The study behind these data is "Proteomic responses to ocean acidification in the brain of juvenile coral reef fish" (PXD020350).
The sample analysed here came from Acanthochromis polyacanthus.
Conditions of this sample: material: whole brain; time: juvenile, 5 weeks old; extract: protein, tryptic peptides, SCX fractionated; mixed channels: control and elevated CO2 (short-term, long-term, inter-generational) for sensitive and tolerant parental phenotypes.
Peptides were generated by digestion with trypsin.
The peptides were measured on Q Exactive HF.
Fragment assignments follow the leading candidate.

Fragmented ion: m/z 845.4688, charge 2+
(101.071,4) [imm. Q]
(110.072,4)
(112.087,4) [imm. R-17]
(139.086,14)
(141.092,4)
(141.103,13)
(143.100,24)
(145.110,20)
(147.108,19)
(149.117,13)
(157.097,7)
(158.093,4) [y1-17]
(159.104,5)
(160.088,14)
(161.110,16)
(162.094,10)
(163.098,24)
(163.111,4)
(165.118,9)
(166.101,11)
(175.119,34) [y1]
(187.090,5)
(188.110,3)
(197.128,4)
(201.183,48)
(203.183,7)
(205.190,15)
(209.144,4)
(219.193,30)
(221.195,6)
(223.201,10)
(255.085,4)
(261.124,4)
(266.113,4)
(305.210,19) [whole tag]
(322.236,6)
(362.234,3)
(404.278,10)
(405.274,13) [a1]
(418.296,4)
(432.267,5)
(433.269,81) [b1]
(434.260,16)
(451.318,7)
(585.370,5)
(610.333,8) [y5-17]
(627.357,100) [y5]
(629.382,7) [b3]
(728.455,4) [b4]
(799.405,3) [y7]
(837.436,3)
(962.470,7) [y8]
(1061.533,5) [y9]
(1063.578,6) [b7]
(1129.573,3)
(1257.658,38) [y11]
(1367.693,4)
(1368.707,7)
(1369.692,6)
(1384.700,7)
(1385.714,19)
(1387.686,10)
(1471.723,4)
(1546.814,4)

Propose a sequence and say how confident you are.
[iTRAQ8plex]-QPVVYGDPLQNR
Estimated confidence: 90%